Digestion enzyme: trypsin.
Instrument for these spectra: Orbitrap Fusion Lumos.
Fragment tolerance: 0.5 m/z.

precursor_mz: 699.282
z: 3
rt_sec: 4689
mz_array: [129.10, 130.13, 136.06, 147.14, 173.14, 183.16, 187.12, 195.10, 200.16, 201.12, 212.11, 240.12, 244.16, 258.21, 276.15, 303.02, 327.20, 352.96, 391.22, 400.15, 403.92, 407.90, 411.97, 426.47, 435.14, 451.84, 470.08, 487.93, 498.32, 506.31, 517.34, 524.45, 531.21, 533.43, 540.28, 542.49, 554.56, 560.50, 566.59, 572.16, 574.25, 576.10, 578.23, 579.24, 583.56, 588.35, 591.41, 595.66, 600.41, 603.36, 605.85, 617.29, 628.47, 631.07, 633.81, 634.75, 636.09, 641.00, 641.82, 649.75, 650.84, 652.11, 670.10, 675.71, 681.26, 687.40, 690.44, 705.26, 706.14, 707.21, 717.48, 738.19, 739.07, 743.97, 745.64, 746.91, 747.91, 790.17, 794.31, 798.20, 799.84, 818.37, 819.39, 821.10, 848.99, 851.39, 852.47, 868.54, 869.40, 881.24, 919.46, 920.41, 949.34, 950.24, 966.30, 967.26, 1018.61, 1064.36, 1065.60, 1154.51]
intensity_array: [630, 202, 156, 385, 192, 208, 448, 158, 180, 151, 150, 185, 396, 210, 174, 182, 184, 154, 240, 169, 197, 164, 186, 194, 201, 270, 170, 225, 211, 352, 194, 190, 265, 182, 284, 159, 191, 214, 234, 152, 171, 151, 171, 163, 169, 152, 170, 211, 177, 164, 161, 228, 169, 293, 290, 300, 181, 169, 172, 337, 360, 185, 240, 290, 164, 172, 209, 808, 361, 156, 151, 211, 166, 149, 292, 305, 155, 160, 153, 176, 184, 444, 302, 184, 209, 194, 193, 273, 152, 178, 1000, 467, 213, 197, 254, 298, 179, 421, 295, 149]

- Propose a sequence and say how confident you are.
  KDT[Phospho]DS[Phospho]ENNITIAQDDEK 0.99

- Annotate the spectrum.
  y(1)-H2O at 129.10, y(1) at 147.14, b(2) at 244.16, y(2)-H2O at 258.21, y(2) at 276.15, b(3)-H3PO4 at 327.20, y(3) at 391.22, y(4) at 506.31, b(4) or b(9)-H3PO4^2 at 540.28, y(6) at 705.26, y(6) isotope at 706.14, b(6)-H3PO4 at 738.19, b(13)-H3PO4^2 at 746.91, y(7) at 818.37, y(7) isotope at 819.39, y(8) at 919.46, y(8) isotope at 920.41, b(8)-H3PO4 or b(16)-H2O^2 at 966.30, b(8) at 1064.36

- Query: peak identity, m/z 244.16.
  Peak at m/z 244.16, assigned b(2): the first 2 residues (KD), charge 1+.

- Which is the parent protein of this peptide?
  Uridine permease (FUI1, P38196), residues 52 to 68.